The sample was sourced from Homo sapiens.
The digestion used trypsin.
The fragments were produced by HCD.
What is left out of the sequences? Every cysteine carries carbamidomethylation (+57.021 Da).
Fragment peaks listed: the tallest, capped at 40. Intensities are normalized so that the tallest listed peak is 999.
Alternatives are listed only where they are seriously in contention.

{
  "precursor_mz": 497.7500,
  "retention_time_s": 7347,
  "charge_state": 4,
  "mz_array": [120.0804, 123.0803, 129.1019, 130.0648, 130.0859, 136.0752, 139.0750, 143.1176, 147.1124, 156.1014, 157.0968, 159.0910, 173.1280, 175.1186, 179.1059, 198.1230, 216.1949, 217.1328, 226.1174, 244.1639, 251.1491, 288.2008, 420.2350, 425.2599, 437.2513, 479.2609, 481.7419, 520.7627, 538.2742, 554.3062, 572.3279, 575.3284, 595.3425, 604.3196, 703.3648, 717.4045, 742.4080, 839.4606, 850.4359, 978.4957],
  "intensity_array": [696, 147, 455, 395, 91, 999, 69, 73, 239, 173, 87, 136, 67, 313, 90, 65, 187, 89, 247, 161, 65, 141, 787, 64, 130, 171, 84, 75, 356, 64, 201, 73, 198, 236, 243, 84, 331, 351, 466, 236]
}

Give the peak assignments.
y1 175.1186, y2 288.2008, y3 425.2599, y4 572.3279, y5 703.3648, y6 850.4359, y7 978.4957, y8(2+) 538.2742, a2 173.1280, internal-PQ-CO 198.1230, internal-PQ 226.1174, internal-HL 251.1491, imm F 120.0804, imm Y 136.0752

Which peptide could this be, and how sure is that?
LSDSFSLYPQFMFHLR
Confidence: probable, 90%

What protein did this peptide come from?
Protein transport protein Sec23B (SEC23B, Q15437), residues 572 to 587.

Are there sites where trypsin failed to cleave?
None present.

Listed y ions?
y1, y2, y3, y4, y5, y6, y7 and y8.